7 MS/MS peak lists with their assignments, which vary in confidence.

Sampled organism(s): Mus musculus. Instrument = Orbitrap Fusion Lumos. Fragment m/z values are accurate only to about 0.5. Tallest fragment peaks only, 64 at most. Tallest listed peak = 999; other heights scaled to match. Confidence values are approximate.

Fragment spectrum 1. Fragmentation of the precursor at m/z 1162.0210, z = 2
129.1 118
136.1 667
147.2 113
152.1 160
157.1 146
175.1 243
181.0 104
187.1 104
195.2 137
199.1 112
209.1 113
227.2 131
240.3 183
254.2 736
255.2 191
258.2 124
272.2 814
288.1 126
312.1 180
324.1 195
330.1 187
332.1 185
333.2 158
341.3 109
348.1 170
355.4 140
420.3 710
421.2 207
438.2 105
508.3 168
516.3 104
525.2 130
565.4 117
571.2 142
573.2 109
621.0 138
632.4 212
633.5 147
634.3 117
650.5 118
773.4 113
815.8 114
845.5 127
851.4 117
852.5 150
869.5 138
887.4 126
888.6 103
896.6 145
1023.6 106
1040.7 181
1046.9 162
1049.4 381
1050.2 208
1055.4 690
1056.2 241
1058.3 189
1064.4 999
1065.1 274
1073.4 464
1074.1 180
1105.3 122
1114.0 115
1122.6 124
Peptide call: RPPS[Phospho]PDVIVLSDSEQPSS[Phospho]PR
Confidence in the match: low
Other contenders: RPPSPDVIVLS[Phospho]DSEQPSS[Phospho]PR (very low); RPPSPDVIVLSDS[Phospho]EQPSS[Phospho]PR (very low)
Precursor neutral mass: 2322.027 Da
Peak labels, assuming the first:
y9-H2O: 1064.4
y2: 272.2
b2: 254.2
b4-H3PO4: 420.3
y1: 175.1
b6-H3PO4: 632.4
b4-H3PO4 isotope: 421.2
y4-H2O: 508.3
y1-H2O: 157.1
y8-H3PO4: 869.5
y5-H3PO4: 525.2
a1: 129.1
y3-H3PO4: 341.3
b9-H2O: 1023.6

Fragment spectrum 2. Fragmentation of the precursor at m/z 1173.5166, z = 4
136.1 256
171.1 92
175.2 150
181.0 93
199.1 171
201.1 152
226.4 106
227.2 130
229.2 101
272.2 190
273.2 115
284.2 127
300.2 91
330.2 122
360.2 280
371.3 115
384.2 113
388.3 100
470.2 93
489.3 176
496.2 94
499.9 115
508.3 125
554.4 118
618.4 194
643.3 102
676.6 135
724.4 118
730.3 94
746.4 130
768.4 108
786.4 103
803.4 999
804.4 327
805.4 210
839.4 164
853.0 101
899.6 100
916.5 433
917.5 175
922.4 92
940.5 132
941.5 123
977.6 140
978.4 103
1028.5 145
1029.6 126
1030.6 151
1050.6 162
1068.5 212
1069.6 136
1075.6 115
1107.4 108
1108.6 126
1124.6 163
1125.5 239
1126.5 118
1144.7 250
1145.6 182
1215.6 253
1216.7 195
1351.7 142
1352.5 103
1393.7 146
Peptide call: no reliable match
Precursor neutral mass: 4690.037 Da

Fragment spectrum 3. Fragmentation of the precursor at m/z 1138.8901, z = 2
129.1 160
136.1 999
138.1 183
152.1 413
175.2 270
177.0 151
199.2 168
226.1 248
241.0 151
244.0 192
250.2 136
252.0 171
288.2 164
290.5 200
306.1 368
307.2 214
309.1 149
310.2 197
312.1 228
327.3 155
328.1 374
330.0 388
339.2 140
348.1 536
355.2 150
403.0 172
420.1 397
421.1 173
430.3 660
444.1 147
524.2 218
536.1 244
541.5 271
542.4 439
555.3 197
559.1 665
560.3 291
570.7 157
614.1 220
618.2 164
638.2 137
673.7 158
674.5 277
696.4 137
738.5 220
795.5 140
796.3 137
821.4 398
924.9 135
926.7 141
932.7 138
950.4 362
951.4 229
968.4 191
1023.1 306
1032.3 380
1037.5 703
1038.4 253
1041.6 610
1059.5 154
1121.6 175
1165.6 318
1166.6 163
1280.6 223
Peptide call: ES[Phospho]EENETDKSEFDEGS[Phospho]ER
Confidence in the match: moderate
Other contenders: ESEENET[Phospho]DKSEFDEGS[Phospho]ER (very low)
Precursor neutral mass: 2275.766 Da
Peak labels, assuming the first:
y9-H3PO4: 1037.5
y5-H3PO4: 559.1
y4-H3PO4: 430.3
y7-H3PO4: 821.4
b3-H3PO4: 328.1
y8-H3PO4: 950.4
y10-H3PO4: 1165.6
y5-H3PO4 isotope: 560.3
y1: 175.2
y9-H3PO4 isotope: 1038.4
y8-H3PO4 isotope: 951.4
y11-H3PO4: 1280.6
b4: 555.3
b2-H3PO4: 199.2
y10-H3PO4 isotope: 1166.6
y15 2+: 926.7

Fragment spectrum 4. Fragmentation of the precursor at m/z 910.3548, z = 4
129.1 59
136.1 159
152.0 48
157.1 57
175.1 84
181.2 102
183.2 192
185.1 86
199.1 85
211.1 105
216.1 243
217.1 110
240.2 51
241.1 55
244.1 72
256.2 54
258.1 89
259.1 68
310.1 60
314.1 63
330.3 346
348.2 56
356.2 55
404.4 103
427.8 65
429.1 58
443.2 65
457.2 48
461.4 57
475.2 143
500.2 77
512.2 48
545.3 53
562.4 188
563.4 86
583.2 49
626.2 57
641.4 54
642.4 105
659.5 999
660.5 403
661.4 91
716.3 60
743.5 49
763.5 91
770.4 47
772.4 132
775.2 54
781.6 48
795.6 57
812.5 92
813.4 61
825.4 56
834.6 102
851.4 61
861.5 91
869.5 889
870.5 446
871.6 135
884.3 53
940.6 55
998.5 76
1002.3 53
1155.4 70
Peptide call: unidentified
Precursor neutral mass: 3637.390 Da

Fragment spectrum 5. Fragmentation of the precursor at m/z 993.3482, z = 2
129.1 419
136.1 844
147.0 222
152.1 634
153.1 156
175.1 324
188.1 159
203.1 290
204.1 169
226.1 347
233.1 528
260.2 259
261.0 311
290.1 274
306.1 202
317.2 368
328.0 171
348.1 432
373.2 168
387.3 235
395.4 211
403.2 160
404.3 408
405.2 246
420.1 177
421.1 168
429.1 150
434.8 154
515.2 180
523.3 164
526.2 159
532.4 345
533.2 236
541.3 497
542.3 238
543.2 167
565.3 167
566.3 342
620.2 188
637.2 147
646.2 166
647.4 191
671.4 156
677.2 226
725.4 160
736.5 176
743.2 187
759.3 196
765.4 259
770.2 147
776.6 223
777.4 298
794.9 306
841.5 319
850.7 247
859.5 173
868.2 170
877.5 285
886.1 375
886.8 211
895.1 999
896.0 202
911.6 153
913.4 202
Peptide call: unassigned
Precursor neutral mass: 1984.682 Da

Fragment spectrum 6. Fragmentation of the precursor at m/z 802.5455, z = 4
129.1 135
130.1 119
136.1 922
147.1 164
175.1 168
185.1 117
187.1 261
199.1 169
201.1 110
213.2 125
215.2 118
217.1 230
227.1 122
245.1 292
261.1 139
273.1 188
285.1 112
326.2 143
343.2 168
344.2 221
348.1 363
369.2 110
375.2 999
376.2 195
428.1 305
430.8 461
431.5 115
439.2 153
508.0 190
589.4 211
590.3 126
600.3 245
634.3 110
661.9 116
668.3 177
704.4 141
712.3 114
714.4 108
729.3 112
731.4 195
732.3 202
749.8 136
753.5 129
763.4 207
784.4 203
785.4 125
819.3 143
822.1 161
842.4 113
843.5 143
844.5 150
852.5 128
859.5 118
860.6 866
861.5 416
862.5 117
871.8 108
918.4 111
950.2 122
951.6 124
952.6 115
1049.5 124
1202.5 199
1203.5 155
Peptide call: DEVFHTDQDDPS[Phospho]S[Phospho]S[Phospho]DDEGMPYTRPVK
Confidence in the match: very high
Calculated monoisotopic mass: 3206.1502 Da
Precursor error: +0.8 ppm
Precursor neutral mass: 3206.153 Da
Peak labels:
imm. Y: 136.1
y7: 860.6
y7 2+: 430.8
y7 isotope: 861.5
b2: 245.1
y5: 600.3
a2: 217.1
b3: 344.2
y10 2+: 589.4
y6: 763.4
b10: 1202.5
y3: 343.2
y1: 147.1
b10 isotope: 1203.5
b7: 844.5
y3-NH3 or b3-H2O: 326.2
y7-NH3: 843.5
y12 2+: 704.4
y1-H2O: 129.1
b2-H2O: 227.1
b6: 729.3

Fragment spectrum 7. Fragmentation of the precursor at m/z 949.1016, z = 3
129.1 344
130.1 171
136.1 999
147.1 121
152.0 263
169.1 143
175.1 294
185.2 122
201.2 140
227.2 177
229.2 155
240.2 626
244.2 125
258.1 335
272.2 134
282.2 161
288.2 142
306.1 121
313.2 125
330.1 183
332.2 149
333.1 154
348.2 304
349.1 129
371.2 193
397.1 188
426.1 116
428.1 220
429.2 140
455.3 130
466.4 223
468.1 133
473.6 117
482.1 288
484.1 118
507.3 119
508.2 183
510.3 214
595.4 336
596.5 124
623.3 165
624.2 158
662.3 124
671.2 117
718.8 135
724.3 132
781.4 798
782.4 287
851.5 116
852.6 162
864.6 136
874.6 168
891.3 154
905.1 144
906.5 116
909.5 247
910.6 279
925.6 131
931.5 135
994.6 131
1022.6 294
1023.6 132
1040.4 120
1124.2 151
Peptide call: unidentified
Precursor neutral mass: 2844.283 Da